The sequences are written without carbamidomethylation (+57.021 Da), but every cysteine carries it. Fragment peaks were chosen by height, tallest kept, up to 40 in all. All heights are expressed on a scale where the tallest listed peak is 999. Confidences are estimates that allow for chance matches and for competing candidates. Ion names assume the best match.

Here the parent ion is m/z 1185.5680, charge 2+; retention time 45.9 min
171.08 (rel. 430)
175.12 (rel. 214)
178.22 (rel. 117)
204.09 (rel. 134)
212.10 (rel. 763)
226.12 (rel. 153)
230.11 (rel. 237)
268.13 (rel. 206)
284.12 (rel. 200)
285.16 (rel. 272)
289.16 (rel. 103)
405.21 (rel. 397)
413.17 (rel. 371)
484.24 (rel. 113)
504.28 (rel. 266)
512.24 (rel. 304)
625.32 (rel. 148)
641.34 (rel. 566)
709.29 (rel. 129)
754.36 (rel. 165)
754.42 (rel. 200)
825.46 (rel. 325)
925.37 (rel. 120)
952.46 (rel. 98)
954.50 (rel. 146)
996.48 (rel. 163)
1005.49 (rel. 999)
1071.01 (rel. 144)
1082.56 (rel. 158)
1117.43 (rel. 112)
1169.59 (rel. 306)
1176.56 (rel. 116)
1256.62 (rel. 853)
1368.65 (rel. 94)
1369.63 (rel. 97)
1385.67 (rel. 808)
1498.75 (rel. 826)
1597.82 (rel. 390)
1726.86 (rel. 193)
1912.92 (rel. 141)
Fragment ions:
- y1, 175.12
- y3, 405.21
- y4, 504.28
- y5, 641.34
- y6, 754.42
- y7, 825.46
- y8, 954.50
- y9, 1082.56
- y10, 1169.59
- y11, 1256.62
- y12, 1385.67
- y13, 1498.75
- y14, 1597.82
- y15, 1726.86
- y17, 1912.92
- y18^2, 1005.49
- y19^2, 1071.01
- b3, 230.11
- y18-H2O^2, 996.48
- b3-H2O, 212.10
- prec-H2O^2, 1176.56
- int(PGE), 284.12
- int(PGEE), 413.17
- int(PGEEV), 512.24
- int(PGEEVL), 625.32
Proposed sequence: GTAMPGEEVLESSQEALHVTER, probability 99%
Chemical formula: C98H160N28O38S
Explained intensity: 80%
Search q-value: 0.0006
Organism: Homo sapiens
Observed mass: 2369.121 Da

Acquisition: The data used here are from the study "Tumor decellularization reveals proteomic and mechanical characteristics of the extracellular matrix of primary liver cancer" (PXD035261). The sample is from Homo sapiens. Digestion of the proteins employed trypsin. How were the spectra acquired? On Orbitrap Fusion Lumos, using HCD.